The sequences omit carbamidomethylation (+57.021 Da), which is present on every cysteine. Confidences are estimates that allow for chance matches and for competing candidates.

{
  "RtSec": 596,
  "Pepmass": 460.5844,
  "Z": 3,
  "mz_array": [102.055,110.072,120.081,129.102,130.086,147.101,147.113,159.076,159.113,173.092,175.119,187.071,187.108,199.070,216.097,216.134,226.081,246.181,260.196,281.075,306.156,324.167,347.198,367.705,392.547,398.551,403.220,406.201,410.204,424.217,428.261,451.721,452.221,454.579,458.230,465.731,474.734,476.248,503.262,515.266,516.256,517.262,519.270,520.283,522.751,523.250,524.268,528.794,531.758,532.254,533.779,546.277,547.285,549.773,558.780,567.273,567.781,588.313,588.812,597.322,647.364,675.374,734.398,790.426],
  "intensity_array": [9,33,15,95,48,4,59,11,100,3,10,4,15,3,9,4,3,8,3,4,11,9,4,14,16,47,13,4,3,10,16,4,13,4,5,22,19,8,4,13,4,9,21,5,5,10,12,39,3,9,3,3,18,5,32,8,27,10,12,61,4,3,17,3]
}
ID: SVHSDRHTITVK - 99%
Modified residues: none
Chemical formula: C58H98N20O19
Mass error: -0.2 ppm
Matched intensity: 62%
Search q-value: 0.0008
Observed mass: 1378.731 Da
Order not shown by the fragments: S1-V2, S4-I9
Identified fragments: 147.113 y1, 246.181 y2, 528.794 y9^2+, 597.322 y10^2+, 398.551 y10^3+, 187.108 b2, 324.167 b3, 517.262 b9^2+, 567.781 b10^2+, 129.102 y1-H2O, 130.086 y1-NH3, 520.283 y9-NH3^2+, 588.313 y10-H2O^2+, 588.812 y10-NH3^2+, 306.156 b3-H2O, 558.780 b10-H2O^2+, 159.113 a2, 454.579 p-H2O^3+, 110.072 Imm-H

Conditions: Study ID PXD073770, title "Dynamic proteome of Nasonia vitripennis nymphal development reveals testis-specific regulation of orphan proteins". Sample organism: Nasonia vitripennis. Protease: trypsin. Measured on Q Exactive HF.